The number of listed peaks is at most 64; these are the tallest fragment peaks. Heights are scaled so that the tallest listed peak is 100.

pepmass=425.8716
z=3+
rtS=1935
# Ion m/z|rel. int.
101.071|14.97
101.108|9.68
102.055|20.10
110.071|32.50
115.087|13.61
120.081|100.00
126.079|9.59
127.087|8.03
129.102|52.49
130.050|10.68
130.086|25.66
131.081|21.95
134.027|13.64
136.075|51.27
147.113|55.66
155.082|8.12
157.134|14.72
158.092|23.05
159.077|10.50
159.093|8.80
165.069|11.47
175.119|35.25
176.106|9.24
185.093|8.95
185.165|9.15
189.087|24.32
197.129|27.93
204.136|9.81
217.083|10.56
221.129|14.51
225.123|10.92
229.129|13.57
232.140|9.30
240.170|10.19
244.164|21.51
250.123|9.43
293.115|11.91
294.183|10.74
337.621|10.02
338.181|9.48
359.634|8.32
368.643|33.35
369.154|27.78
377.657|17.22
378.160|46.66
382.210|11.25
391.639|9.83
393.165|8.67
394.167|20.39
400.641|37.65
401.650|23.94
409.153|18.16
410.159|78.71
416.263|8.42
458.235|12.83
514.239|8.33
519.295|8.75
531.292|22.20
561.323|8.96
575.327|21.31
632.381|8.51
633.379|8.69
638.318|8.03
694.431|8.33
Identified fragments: none made
Candidates: no reliable match
Neutral mass: 1274.593 Da

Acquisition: Origin (species): Homo sapiens. Digestion enzyme: trypsin. Tandem mass spectra were obtained by HCD.